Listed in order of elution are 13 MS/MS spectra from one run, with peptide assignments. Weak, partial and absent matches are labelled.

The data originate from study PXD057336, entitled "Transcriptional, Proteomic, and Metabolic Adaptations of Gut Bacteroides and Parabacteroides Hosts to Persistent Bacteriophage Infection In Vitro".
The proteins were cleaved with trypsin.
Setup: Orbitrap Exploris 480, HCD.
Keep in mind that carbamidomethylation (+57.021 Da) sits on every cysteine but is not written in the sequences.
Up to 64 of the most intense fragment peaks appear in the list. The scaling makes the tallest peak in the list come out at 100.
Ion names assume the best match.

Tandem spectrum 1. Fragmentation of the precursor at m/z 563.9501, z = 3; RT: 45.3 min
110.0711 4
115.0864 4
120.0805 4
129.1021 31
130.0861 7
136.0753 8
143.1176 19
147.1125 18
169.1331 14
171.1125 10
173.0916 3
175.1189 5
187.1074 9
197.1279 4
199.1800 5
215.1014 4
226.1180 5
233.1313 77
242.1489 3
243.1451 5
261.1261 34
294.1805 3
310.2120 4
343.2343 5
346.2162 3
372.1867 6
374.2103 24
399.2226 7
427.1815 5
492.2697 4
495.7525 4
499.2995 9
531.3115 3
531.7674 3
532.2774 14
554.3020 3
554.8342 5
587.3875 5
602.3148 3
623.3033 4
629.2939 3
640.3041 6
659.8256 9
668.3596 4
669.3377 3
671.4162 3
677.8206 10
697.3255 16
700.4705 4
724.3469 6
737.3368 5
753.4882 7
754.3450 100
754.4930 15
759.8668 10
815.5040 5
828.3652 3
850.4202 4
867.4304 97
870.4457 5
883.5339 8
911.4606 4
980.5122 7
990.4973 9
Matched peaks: none
Rank 1: no peptide assigned
Neutral mass: 1688.828 Da
Some peaks fit a peptide that may have been co-isolated: M(ox)IIGGGSAYSR [z=2] - y1 175.1189, b2 261.1261, b3 374.2103, y6 640.3041, y7 697.3255, y8 754.3450, y9 867.4304, y10 980.5122

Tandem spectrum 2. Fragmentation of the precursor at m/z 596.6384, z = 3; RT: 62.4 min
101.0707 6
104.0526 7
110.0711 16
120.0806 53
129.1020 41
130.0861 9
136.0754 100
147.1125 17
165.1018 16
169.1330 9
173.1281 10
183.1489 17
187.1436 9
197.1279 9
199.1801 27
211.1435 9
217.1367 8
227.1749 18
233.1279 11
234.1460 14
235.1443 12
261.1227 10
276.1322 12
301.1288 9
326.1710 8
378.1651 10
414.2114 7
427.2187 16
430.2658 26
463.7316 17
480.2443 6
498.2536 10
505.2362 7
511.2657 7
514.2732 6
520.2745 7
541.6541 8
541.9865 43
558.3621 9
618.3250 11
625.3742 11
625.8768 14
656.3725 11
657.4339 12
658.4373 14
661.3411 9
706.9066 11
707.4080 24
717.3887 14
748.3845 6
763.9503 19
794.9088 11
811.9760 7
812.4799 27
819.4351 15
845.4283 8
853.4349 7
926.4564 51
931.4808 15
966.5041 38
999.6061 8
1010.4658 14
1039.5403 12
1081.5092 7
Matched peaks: none
Rank 1: unassigned
Neutral mass: 1786.893 Da
Some peaks fit a peptide that may have been co-isolated: VYDVVISDGAR [z=2] - b3 378.1651, y5 505.2362, y6 618.3250, y7 717.3887, y9 931.4808

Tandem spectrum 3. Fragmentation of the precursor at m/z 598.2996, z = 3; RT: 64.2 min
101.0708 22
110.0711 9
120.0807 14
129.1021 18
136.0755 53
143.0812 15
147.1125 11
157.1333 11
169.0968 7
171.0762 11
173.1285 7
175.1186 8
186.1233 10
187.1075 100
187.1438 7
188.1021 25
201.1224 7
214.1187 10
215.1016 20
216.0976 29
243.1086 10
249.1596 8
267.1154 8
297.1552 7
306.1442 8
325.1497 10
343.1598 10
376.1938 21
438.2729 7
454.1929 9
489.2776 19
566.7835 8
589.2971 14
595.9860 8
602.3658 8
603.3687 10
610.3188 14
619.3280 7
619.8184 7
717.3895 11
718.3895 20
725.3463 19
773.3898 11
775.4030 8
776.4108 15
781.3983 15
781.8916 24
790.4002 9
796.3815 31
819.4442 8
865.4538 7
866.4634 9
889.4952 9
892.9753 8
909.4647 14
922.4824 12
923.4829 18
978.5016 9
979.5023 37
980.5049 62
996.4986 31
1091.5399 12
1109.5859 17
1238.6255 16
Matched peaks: none
Rank 1: none found
Neutral mass: 1791.877 Da
Some peaks fit a peptide that may have been co-isolated: DVQNVELSLADGDYKK [z=3] - y1 147.1125, b2 215.1016, b3 343.1598, y3 438.2729, y5 610.3188, y6 725.3463, y7 796.3815, y8 909.4647, y9 996.4986, y10 1109.5859, y11 1238.6255

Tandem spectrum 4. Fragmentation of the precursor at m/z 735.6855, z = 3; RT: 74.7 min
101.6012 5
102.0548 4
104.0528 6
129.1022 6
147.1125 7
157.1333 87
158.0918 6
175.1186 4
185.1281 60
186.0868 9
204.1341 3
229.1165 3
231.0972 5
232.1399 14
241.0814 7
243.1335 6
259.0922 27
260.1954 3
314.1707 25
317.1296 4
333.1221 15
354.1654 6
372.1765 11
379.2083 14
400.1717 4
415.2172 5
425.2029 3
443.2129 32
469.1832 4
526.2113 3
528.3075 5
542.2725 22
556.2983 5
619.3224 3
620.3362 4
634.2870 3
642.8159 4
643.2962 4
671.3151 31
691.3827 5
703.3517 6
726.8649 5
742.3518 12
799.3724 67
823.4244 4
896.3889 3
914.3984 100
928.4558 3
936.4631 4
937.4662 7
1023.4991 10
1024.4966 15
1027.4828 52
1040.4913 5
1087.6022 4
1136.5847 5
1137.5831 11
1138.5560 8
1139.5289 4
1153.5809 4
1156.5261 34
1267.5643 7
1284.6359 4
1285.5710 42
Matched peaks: none
Rank 1: no reliable match
Neutral mass: 2204.035 Da
Some peaks fit a peptide that may have been co-isolated: AIEELDGAEYFGR [z=2] - y1 175.1186, b2 185.1281, y2 232.1399, b3 314.1707, y3 379.2083, b4 443.2129, y4 542.2725, b5 556.2983, y5 671.3151, y6 742.3518, y7 799.3724, y8 914.3984, y9 1027.4828, y10 1156.5261, y11 1285.5710

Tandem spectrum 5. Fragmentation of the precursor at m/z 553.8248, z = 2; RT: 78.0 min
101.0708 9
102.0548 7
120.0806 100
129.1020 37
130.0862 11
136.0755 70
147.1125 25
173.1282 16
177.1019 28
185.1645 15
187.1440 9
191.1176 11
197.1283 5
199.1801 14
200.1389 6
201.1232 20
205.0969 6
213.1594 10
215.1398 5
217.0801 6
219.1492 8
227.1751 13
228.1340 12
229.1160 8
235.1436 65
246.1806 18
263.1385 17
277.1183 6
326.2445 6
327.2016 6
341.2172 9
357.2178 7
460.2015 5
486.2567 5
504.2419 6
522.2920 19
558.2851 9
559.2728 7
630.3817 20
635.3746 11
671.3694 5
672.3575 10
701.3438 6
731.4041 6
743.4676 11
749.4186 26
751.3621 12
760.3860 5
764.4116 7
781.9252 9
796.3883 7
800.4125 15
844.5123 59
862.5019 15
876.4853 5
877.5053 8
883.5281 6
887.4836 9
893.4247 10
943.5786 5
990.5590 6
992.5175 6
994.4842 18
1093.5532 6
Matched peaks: none
Rank 1: no peptide assigned
Neutral mass: 1105.635 Da
Some peaks fit a peptide that may have been co-isolated: VTDKDIQINIFEVK [z=3] - y1 147.1125, b2 201.1232, y2 246.1806, y4 522.2920, b5 559.2728, y5 635.3746, b6 672.3575, y6 749.4186, b7 800.4125, y7 862.5019, y8 990.5590

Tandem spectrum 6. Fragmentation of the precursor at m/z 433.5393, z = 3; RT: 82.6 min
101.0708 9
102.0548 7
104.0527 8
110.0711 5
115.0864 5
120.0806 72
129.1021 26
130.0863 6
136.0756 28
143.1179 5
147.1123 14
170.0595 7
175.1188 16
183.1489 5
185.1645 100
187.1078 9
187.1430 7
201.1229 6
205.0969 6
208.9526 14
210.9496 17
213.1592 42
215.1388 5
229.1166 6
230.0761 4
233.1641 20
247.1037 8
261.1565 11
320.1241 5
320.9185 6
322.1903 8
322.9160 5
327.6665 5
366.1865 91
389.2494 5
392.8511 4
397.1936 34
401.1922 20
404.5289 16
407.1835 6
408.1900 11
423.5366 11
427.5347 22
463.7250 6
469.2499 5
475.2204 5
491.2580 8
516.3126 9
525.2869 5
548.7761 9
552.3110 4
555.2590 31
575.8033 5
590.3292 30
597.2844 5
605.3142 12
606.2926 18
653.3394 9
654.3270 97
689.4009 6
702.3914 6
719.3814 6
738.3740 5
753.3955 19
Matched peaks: none
Rank 1: no peptide assigned
Neutral mass: 1297.596 Da

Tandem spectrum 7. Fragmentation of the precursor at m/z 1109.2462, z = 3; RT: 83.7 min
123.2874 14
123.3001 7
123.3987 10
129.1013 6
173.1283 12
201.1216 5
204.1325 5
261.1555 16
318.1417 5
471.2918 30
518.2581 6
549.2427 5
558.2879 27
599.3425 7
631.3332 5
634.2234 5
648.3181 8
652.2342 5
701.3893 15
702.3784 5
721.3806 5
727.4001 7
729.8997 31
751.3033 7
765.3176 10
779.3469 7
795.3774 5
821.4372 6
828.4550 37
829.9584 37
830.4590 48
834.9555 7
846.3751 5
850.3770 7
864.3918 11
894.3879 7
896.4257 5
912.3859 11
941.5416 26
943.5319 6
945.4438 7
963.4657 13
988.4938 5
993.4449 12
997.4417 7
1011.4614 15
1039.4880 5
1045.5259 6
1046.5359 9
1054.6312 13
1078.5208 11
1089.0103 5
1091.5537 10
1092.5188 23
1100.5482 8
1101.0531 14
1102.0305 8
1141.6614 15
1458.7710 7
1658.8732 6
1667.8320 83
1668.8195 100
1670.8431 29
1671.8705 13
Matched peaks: none
Rank 1: no peptide assigned
Neutral mass: 3324.717 Da

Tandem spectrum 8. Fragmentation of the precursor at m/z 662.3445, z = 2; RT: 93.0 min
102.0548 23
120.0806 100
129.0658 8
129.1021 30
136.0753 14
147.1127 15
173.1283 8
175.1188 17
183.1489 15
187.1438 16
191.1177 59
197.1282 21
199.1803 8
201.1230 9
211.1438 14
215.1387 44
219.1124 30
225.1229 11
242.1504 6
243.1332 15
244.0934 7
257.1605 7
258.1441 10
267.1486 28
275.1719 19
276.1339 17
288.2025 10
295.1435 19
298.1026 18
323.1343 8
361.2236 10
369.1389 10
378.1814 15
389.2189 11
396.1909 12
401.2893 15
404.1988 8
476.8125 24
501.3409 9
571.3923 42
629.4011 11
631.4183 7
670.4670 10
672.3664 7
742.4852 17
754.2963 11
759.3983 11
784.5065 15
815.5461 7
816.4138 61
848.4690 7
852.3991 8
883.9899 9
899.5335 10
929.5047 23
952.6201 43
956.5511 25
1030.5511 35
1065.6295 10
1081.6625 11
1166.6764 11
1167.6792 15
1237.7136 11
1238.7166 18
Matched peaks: none
Rank 1: unknown
Neutral mass: 1322.674 Da
Some peaks fit a peptide that may have been co-isolated: EIEPLLQAGLIK [z=2] - y1 147.1127, b2 243.1332, y5 501.3409, y6 629.4011, y7 742.4852, y9 952.6201, y10 1081.6625

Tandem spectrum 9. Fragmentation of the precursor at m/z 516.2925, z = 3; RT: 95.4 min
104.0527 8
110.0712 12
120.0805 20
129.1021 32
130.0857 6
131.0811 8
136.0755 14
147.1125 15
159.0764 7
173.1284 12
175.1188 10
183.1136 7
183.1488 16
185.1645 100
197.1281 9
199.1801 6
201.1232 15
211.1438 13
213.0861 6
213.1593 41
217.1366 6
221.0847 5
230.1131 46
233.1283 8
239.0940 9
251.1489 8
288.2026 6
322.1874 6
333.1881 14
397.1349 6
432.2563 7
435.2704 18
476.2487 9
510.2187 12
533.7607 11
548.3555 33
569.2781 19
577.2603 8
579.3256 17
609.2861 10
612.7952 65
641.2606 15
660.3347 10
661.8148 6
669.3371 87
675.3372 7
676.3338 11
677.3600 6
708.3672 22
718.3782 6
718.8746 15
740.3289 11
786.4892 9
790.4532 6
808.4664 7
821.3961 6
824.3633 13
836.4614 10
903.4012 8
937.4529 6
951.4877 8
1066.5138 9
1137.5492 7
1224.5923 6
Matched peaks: none
Rank 1: no reliable match
Neutral mass: 1545.856 Da
Some peaks fit a peptide that may have been co-isolated: LVLSADDKEFVGTR [z=3] - y1 175.1188, b2 213.1593, y3 333.1881, y4 432.2563, y5 579.3256, y6 708.3672, y7 836.4614, y8 951.4877, y9 1066.5138, y10 1137.5492, y11 1224.5923

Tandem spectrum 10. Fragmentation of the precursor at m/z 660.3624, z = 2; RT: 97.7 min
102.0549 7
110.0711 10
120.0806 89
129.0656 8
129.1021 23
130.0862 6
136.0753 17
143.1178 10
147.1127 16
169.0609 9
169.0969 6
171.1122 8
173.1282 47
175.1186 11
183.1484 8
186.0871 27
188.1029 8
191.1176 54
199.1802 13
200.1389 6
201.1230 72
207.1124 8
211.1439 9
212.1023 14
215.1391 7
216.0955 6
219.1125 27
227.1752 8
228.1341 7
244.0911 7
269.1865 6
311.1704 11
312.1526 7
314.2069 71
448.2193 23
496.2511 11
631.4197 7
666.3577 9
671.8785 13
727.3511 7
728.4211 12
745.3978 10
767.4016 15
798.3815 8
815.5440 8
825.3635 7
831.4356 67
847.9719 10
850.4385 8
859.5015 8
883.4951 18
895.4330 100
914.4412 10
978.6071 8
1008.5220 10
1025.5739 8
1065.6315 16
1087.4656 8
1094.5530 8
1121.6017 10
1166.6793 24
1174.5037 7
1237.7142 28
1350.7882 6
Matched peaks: none
Rank 1: unknown
Neutral mass: 1318.710 Da

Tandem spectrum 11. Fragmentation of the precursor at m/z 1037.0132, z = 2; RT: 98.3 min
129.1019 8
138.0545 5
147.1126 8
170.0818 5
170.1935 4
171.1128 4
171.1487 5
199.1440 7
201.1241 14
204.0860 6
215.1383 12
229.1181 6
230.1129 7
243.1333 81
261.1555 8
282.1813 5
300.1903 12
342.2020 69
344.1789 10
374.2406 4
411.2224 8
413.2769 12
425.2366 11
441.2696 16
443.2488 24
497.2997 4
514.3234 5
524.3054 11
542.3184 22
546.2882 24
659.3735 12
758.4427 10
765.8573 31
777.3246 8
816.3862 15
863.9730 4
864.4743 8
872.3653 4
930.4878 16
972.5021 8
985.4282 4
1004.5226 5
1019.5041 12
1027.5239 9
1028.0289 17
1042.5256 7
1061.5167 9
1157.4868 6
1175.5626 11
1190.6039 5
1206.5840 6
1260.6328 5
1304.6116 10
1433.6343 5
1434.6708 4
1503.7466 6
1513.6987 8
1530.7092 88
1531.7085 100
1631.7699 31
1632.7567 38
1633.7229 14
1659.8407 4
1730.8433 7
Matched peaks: none
Rank 1: unidentified
Neutral mass: 2072.012 Da
Some peaks fit a peptide that may have been co-isolated: LEVVTPEENMGDVIGDLNK [z=2] - y1 147.1126, b2 243.1333, y2 261.1555, b3 342.2020, y3 374.2406, b4 441.2696, b5 542.3184, y5 546.2882, y6 659.3735, y7 758.4427, y9 930.4878, y12 1304.6116, y14 1530.7092

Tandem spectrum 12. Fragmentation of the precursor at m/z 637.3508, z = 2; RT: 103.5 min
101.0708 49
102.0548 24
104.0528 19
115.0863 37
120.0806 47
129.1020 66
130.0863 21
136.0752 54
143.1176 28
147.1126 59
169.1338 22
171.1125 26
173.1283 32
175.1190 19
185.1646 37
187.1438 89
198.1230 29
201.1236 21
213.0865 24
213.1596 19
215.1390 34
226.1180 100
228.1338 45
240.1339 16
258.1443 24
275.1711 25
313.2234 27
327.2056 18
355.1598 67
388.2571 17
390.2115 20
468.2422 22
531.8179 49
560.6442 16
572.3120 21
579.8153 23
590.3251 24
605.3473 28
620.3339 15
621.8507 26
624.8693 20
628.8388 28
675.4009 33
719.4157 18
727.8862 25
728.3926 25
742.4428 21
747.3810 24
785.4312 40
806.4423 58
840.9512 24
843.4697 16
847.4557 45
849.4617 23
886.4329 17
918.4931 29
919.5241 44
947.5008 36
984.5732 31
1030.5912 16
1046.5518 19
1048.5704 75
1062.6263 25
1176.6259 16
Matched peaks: none
Rank 1: no reliable match
Neutral mass: 1272.687 Da

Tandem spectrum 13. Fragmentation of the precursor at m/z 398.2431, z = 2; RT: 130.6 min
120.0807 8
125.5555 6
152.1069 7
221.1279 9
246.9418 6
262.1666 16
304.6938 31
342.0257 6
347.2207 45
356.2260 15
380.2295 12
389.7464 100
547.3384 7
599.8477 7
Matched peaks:
356.2260  b4
Rank 1: AKGVGVHK
Chance of being right: 0.40
Competing matches: something unlisted (0.60)
Neutral mass: 794.472 Da